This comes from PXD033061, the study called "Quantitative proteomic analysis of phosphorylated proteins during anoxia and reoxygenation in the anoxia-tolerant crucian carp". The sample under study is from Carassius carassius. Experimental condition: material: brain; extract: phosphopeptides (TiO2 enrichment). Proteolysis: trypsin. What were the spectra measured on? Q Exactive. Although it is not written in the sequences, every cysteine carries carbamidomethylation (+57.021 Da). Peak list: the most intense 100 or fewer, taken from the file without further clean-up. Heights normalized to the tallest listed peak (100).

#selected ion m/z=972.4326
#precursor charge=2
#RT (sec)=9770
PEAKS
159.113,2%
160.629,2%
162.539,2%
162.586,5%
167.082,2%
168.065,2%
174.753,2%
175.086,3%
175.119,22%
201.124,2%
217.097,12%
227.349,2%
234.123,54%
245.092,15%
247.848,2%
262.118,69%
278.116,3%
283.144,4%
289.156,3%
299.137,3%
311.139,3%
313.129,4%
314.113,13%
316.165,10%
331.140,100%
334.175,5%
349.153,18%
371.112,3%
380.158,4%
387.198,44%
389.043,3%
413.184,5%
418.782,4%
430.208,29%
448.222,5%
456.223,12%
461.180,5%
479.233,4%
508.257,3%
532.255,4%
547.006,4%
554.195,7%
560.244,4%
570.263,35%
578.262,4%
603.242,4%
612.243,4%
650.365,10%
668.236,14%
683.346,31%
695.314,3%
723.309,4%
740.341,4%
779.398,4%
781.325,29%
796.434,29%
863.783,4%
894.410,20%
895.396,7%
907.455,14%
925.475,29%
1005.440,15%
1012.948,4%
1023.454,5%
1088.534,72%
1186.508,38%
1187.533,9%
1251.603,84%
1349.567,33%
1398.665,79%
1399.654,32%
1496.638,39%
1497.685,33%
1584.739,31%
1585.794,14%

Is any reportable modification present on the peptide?
Yes (phosphorylation on S12).

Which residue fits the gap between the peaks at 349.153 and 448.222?
Difference 99.069, in line with valine (V) (residue mass 99.068).

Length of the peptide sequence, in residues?
It contains 15 residues.

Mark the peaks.
175.119 = y1 +R, 387.198 = y3 +PD, 554.195 = y4 +S[Phospho], 668.236 = y5 +N, 781.325 = y6 +L, 894.410 = y7 +I, 1023.454 = y8 +E, 1186.508 = y9 +Y, 1349.567 = y10 +Y, 1496.638 = y11 +F, 262.118 = b2 +NF, 349.153 = b3 +S, 448.222 = b4 +V, 456.223 = y4-H3PO4, 570.263 = y5-H3PO4, 683.346 = y6-H3PO4, 796.434 = y7-H3PO4, 925.475 = y8-H3PO4, 1005.440 = y8-H2O, 1088.534 = y9-H3PO4, 1251.603 = y10-H3PO4, 1398.665 = y11-H3PO4, 1584.739 = y13-H3PO4, 245.092 = b2-NH3, 331.140 = b3-H2O, 430.208 = b4-H2O, 578.262 = b5-NH3, 740.341 = b6-H2O, 234.123 = a2, 283.144 = int FY-CO, 311.139 = int FY, 316.165 = int FSV-H2O, 334.175 = int FSV, 603.242 = int FYYE

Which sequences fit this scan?
NFSVFYYEILNS[Phospho]PDR, near certain